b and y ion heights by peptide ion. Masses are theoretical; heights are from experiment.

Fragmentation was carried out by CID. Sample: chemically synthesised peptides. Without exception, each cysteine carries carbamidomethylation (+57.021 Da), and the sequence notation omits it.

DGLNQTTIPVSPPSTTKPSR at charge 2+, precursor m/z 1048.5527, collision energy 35
359.204	3.0 "y3"
487.299	1.0 "y4"
528.241	1.0 "b5"
578.820	2.0 "y11++"
730.337	2.0 "b7"
843.421	6.0 "b8"
873.479	3.0 "y8"
905.987	3.0 "y17++"
962.529	1.0 "y18++"
970.532	25.0 "y9"
991.039	26.0 "y19++"
1039.542	7.0 "b10"
1057.564	10.0 "y10"
1126.574	1.0 "b11"
1156.632	2.0 "y11"
1253.685	100.0 "y12"
1366.769	7.0 "y13"
1467.817	4.0 "y14"
1568.864	2.0 "y15"

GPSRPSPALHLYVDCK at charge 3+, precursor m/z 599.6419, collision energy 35
307.143	25.0 "y2"
422.170	2.0 "y3"
432.240	1.0 "b9++"
467.726	8.0 "y7++"
500.770	23.0 "b10++"
521.239	3.0 "y4"
524.268	1.0 "y8++"
557.312	27.0 "b11++"
582.299	8.0 "b6"
638.844	9.0 "b12++"
684.302	14.0 "y5"
688.378	7.0 "b13++"
745.891	100.0 "b14++"
750.389	2.0 "b8"
778.406	1.0 "y13++"
797.386	13.0 "y6"
825.906	3.0 "b15++"
863.473	10.0 "b9"
934.445	3.0 "y7"

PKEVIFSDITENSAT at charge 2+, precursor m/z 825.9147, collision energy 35
355.198	4.5 "b3"
392.178	4.5 "y4"
454.266	17.0 "b4"
515.284	1.1 "b9++"
521.220	5.7 "y5"
567.350	51.1 "b5"
622.268	14.8 "y6"
630.330	5.7 "b11++"
687.351	19.3 "b12++"
714.419	50.0 "b6"
730.867	29.5 "b13++"
735.352	18.2 "y7"
766.386	90.9 "b14++"
777.388	1.1 "y14++"
801.451	26.1 "b7"
850.379	1.1 "y8"
916.477	100.0 "b8"
937.411	14.8 "y9"
1029.562	63.6 "b9"
1084.479	33.0 "y10"
1130.609	19.3 "b10"
1197.563	14.8 "y11"
1259.652	29.5 "b11"
1296.632	2.3 "y12"
1373.695	8.0 "b12"
1425.674	2.3 "y13"
1460.727	2.3 "b13"

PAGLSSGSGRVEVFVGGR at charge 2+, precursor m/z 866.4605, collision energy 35
289.162	9.3 "y3"
339.203	6.2 "b4"
388.230	9.3 "y4"
426.235	5.2 "b5"
485.259	1.0 "b11++"
509.793	3.1 "y9++"
513.267	3.1 "b6"
535.299	27.8 "y5"
538.304	4.1 "y10++"
549.781	7.2 "b12++"
570.288	2.1 "b7"
581.820	5.2 "y11++"
599.315	17.5 "b13++"
610.331	11.3 "y12++"
634.367	100.0 "y6"
653.847	14.4 "y13++"
657.320	5.2 "b8"
672.849	18.6 "b14++"
697.363	12.4 "y14++"
714.342	2.1 "b9"
722.383	10.3 "b15++"
750.894	5.2 "b16++"
753.905	36.1 "y15++"
763.410	22.7 "y7"
779.405	3.1 "b17++"
782.416	30.9 "y16++"
817.934	15.5 "y17++"
862.478	6.2 "y8"
870.443	5.2 "b10"
969.511	8.2 "b11"
1018.579	3.1 "y9"
1075.601	6.2 "y10"
1098.554	90.7 "b12"
1162.633	5.2 "y11"
1197.622	24.7 "b13"
1219.654	5.2 "y12"
1306.686	3.1 "y13"
1344.691	20.6 "b14"
1393.718	3.1 "y14"
1443.759	16.5 "b15"
1500.781	6.2 "b16"
1557.802	25.8 "b17"

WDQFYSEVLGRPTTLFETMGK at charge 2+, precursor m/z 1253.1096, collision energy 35
430.172	1.0 "b3"
436.222	8.0 "y4"
565.265	6.0 "y5"
577.241	3.0 "b4"
712.333	14.0 "y6"
739.857	2.0 "b12++"
740.304	3.0 "b5"
775.424	3.0 "y14++"
790.381	3.0 "b13++"
825.417	7.0 "y7"
827.336	2.0 "b6"
839.945	3.0 "y15++"
883.461	4.0 "y16++"
897.446	2.0 "b15++"
926.465	8.0 "y8"
956.378	3.0 "b7"
964.993	9.0 "y17++"
1027.513	10.0 "y9"
1038.527	18.0 "y18++"
1055.447	8.0 "b8"
1086.026	4.0 "b18++"
1102.556	100.0 "y19++"
1124.566	39.0 "y10"
1151.546	6.0 "b19++"
1160.070	9.0 "y20++"
1168.531	6.0 "b9"
1180.057	6.0 "b20++"
1225.552	8.0 "b10"
1280.667	8.0 "y11"
1337.688	50.0 "y12"
1381.654	48.0 "b11"
1450.772	32.0 "y13"
1549.841	20.0 "y14"
1579.754	5.0 "b13"
1678.883	5.0 "y15"
1680.802	6.0 "b14"
1765.915	24.0 "y16"
1793.886	18.0 "b15"
1928.979	7.0 "y17"
1940.954	17.0 "b16"

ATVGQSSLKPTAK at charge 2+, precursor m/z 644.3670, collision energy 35
218.150	6.0 "y2"
272.160	2.0 "b3"
319.198	4.0 "y3"
329.182	11.0 "b4"
416.250	94.0 "y4"
436.745	2.0 "b9++"
457.241	6.0 "b5"
480.280	7.0 "y9++"
485.272	1.0 "b10++"
508.790	71.0 "y10++"
544.273	35.0 "b6"
558.325	100.0 "y11++"
571.314	2.0 "b12++"
608.848	23.0 "y12++"
631.305	3.0 "b7"
657.429	14.0 "y6"
744.389	47.0 "b8"
831.493	75.0 "y8"
872.484	13.0 "b9"
959.552	13.0 "y9"
969.536	4.0 "b10"
1016.573	42.0 "y10"
1070.584	4.0 "b11"
1115.642	9.0 "y11"
1141.621	13.0 "b12"

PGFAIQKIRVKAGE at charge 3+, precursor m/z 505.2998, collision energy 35
155.081	4.0 "b2"
205.082	1.0 "y2"
276.119	2.0 "y3"
302.150	5.0 "b3"
373.187	5.0 "b4"
386.737	4.0 "y7++"
404.214	3.0 "y4"
450.785	3.0 "y8++"
486.271	5.0 "b5"
514.814	3.0 "y9++"
555.843	1.0 "b10++"
571.356	20.0 "y10++"
606.875	28.0 "y11++"
619.890	3.0 "b11++"
655.409	2.0 "b12++"
659.383	3.0 "y6"
680.409	30.0 "y12++"
683.919	8.0 "b13++"
708.920	100.0 "y13++"
772.468	4.0 "y7"
900.562	3.0 "y8"
1028.621	1.0 "y9"

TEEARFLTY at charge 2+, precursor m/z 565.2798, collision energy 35
182.081	24.0 "y1"
231.098	25.0 "b2"
283.129	64.0 "y2"
360.140	7.0 "b3"
396.213	3.0 "y3"
424.219	4.0 "b7++"
431.177	4.0 "b4"
450.235	2.0 "y7++"
474.743	64.0 "b8++"
514.756	2.0 "y8++"
543.281	17.0 "y4"
587.278	17.0 "b5"
699.382	9.0 "y5"
734.347	8.0 "b6"
770.420	17.0 "y6"
847.431	100.0 "b7"
899.462	59.0 "y7"
948.479	62.0 "b8"

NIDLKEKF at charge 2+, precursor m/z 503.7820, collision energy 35
166.086	6.0 "y1"
228.134	25.0 "b2"
294.181	6.0 "y2"
332.705	2.0 "y5++"
343.161	11.0 "b3"
357.195	3.0 "b6++"
390.219	8.0 "y6++"
421.243	7.0 "b7++"
423.224	8.0 "y3"
446.761	19.0 "y7++"
456.245	5.0 "b4"
551.319	11.0 "y4"
584.340	2.0 "b5"
664.403	18.0 "y5"
713.383	8.0 "b6"
779.430	100.0 "y6"
841.478	11.0 "b7"
892.514	1.0 "y7"